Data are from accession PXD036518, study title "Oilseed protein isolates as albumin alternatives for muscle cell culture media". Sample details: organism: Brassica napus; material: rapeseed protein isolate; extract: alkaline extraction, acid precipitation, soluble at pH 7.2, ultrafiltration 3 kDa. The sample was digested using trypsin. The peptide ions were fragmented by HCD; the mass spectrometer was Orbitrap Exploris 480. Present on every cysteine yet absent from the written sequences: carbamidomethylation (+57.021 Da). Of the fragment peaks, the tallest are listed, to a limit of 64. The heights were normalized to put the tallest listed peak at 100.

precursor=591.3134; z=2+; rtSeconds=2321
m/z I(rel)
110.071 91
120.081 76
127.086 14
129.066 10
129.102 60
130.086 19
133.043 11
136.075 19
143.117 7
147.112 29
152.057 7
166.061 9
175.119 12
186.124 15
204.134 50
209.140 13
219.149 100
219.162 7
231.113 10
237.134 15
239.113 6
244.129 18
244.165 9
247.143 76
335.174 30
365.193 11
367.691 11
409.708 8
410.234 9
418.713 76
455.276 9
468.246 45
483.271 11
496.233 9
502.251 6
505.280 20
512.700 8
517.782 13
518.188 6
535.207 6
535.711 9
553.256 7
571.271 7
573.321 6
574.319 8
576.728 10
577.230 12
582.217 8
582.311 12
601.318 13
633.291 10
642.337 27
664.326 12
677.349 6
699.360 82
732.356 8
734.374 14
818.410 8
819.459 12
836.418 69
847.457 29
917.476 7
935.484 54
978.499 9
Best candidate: FVVHGHGLMGK [very strong, 99%]
Calculated mass: 1180.6175 Da
Cleavages seen: 10 of 10
Measured neutral mass: 1180.612 Da
What each peak is:
  219.149 a2
  110.071 imm(H)
  699.360 y7
  120.081 imm(F)
  247.143 b2
  418.713 y8^2
  836.418 y8
  129.102 y1-18
  935.484 y9
  204.134 y2
  468.246 y9^2
  335.174 y3
  147.112 y1
  847.457 b8
  642.337 y6
  505.280 y5
  130.086 y1-17
  186.124 y2-18
  237.134 int VH
  734.374 b7
  517.782 y10^2
  209.140 int VH-28
  819.459 a8
  582.311 prec-18^2
  483.271 b4
  367.691 b7^2
  365.193 int GHGL
  978.499 b9
  455.276 a4
  677.349 b6